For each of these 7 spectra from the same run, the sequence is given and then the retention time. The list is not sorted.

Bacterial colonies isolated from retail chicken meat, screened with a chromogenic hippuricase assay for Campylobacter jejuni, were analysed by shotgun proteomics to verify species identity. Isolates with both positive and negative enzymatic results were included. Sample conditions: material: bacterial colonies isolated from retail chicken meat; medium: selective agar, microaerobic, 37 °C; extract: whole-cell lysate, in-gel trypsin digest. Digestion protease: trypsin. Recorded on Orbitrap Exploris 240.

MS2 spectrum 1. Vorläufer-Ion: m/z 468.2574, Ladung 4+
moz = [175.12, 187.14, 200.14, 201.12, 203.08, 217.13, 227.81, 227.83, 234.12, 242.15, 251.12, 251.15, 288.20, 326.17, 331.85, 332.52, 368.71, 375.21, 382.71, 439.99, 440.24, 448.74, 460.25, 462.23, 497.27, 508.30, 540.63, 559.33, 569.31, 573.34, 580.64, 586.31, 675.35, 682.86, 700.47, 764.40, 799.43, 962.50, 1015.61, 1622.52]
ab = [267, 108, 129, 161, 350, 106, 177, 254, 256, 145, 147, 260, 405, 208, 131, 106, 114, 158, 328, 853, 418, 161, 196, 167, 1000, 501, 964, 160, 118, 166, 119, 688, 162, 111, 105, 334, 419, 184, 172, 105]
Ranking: {"LHVREEIPFYTGPRR": "99%"}
Marked peaks: 175.12 = y1, 251.15 = b2, 331.85 = y8³⁺, 375.21 = y6²⁺, 382.71 = b6²⁺, 439.99 = y14⁴⁺, 440.24 = y14⁴⁺ M+1, 448.74 = y7²⁺, 497.27 = y8²⁺, 540.63 = y13³⁺, 569.31 = y5-NH3, 586.31 = y14³⁺, 682.86 = y11²⁺, 764.40 = b6
RT: 9.7 min

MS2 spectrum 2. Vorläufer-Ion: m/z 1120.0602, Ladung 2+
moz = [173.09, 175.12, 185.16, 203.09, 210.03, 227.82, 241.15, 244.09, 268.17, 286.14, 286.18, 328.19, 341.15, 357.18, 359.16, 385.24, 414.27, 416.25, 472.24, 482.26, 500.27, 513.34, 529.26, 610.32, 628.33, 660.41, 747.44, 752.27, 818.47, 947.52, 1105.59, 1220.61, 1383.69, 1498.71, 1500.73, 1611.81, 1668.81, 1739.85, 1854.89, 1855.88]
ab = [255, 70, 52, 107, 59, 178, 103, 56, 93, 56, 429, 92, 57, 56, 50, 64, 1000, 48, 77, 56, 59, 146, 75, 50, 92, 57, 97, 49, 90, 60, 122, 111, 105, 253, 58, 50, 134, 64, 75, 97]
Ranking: {"TALVDAGIDYDSAEASFVPGLK": "99%"}
Marked peaks: 173.09 = b2, 244.09 = int(DAG), 268.17 = b3-H2O, 286.14 = int(VDA), 286.18 = b3, 328.19 = int(LVD), 357.18 = int(DAGI), 359.16 = int(SAEA), 385.24 = b4, 414.27 = y4, 482.26 = b5-H2O, 500.27 = b5, 513.34 = y5, 610.32 = b7-H2O, 628.33 = b7, 660.41 = y6, 747.44 = y7, 818.47 = y8, 947.52 = y9, 1105.59 = y11, 1220.61 = y12, 1383.69 = y13, 1498.71 = y14, 1668.81 = y16, 1739.85 = y17, 1854.89 = y18, 1855.88 = y18 M+1
RT: 12.6 min

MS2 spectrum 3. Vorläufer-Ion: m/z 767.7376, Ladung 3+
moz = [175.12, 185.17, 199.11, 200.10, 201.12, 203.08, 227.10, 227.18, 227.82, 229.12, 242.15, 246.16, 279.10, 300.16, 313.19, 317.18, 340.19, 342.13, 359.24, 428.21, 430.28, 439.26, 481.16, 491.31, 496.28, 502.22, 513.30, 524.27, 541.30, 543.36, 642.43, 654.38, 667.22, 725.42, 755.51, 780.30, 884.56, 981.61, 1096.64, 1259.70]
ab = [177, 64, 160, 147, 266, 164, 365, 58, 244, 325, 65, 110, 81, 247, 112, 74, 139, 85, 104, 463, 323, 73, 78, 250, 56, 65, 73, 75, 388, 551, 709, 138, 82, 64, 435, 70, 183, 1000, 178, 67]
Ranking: {"DLAQIIADSDYDPEIVIAIAR": "99%"}
Marked peaks: 175.12 = y1, 199.11 = int(PE-CO), 200.10 = int(AQ), 201.12 = a2, 227.10 = int(PE), 227.18 = int(II), 229.12 = b2, 242.15 = int(QI), 246.16 = y2, 279.10 = int(DY), 300.16 = b3, 313.19 = int(LAQ), 340.19 = int(PEI), 342.13 = int(DPE), 359.24 = y3, 428.21 = b4, 430.28 = y4, 439.26 = int(PEIV), 481.16 = int(DSDY), 491.31 = y9²⁺, 513.30 = a5, 524.27 = b5-NH3, 541.30 = b5, 543.36 = y5, 642.43 = y6, 654.38 = b6, 725.42 = b7, 755.51 = y7, 884.56 = y8, 981.61 = y9, 1096.64 = y10, 1259.70 = y11
RT: 14.7 min

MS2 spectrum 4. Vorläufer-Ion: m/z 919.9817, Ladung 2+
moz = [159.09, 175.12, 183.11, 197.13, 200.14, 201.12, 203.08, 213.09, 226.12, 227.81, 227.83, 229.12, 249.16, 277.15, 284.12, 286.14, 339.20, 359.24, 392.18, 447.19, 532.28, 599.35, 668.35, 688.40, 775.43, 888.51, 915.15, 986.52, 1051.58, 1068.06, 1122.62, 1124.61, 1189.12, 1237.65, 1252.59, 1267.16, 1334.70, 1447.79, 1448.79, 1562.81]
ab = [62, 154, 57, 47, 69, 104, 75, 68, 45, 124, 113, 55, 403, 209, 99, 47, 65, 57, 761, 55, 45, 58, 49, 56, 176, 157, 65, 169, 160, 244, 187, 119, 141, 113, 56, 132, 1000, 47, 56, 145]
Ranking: {"YIDLPDAYLSVTEALR": "99%"}
Marked peaks: 175.12 = y1, 183.11 = int(LS-H2O), 201.12 = int(LS), 213.09 = int(PD), 229.12 = int(ID), 249.16 = a2, 277.15 = b2, 284.12 = int(PDA), 359.24 = y3, 392.18 = b3, 447.19 = int(PDAY), 688.40 = y6, 775.43 = y7, 888.51 = y8, 1051.58 = y9, 1122.62 = y10, 1237.65 = y11, 1334.70 = y12, 1447.79 = y13, 1448.79 = y13 M+1, 1562.81 = y14
RT: 13.8 min

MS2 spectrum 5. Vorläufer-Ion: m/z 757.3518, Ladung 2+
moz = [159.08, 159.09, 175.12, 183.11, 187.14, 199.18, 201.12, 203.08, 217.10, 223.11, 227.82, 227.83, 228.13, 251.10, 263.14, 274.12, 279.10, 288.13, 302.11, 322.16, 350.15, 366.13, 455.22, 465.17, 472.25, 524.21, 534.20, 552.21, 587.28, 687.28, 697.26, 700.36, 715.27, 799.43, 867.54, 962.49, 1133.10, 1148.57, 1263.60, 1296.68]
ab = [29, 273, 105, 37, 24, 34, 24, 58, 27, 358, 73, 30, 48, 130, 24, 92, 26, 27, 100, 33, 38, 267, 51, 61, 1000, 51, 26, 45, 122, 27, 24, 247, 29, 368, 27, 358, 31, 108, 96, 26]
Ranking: {"SYDWYVLDPAER": "99%"}
Marked peaks: 159.09 = imm(W), 175.12 = y1, 223.11 = a2, 251.10 = b2, 263.14 = int(YV), 274.12 = int(DW-CO), 279.10 = int(YD), 302.11 = int(DW), 322.16 = int(WY-CO), 350.15 = int(WY), 366.13 = b3, 455.22 = y4-NH3, 465.17 = int(YDW), 472.25 = y4, 524.21 = a4, 534.20 = b4-H2O, 552.21 = b4, 587.28 = y5, 687.28 = a5, 697.26 = b5-H2O, 700.36 = y6, 715.27 = b5, 799.43 = y7, 962.49 = y8, 1148.57 = y9, 1263.60 = y10
RT: 12.2 min

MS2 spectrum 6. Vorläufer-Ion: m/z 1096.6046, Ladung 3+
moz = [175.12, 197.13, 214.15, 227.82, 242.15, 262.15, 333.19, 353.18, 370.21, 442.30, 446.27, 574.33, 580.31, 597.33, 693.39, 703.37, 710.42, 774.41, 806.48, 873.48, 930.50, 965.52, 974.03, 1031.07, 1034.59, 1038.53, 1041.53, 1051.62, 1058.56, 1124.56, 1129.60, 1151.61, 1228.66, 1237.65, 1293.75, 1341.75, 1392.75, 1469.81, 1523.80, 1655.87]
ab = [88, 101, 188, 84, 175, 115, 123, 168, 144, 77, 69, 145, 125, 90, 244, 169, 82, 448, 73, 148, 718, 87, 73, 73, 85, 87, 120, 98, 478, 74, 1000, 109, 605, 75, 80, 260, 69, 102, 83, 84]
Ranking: {"QIQLNILEVKNPEIDAQLVAQGVAEQLASR": "99%"}
Marked peaks: 175.12 = y1, 214.15 = a2, 242.15 = b2, 262.15 = y2, 333.19 = y3, 353.18 = b3-NH3, 370.21 = b3, 446.27 = y4, 574.33 = y5, 580.31 = b5-NH3, 597.33 = b5, 693.39 = b6-NH3, 703.37 = y6, 710.42 = b6, 774.41 = y7, 806.48 = b7-NH3, 873.48 = y8, 930.50 = y9, 965.52 = b17-NH3²⁺, 974.03 = b17²⁺, 1034.59 = b9-NH3, 1041.53 = y10-NH3, 1051.62 = b9, 1058.56 = y10, 1129.60 = y11, 1228.66 = y12, 1293.75 = b11, 1341.75 = y13, 1469.81 = y14, 1655.87 = y16
RT: 13.6 min

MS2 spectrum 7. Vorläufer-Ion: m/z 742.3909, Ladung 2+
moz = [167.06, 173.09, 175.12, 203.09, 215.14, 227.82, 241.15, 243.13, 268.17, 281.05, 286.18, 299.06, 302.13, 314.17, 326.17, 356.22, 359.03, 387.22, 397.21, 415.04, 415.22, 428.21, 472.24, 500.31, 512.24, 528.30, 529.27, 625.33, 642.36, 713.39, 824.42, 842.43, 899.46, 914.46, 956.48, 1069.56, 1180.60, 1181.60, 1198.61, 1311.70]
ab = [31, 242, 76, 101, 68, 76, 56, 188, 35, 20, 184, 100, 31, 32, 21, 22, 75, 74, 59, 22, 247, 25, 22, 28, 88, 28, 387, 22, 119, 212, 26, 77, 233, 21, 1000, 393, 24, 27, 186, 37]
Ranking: {"TALEIGGEALPQER": "99%"}
Marked peaks: 173.09 = b2, 175.12 = y1, 215.14 = int(LE-CO), 243.13 = int(LE), 268.17 = b3-H2O, 286.18 = b3, 314.17 = int(ALE), 356.22 = int(LEI), 387.22 = a4, 397.21 = b4-H2O, 415.22 = b4, 500.31 = a5, 512.24 = y4-NH3, 528.30 = b5, 529.27 = y4, 625.33 = y5-NH3, 713.39 = y6, 824.42 = b9-H2O, 842.43 = b9, 899.46 = y8, 956.48 = y9, 1069.56 = y10, 1198.61 = y11, 1311.70 = y12
RT: 10.5 min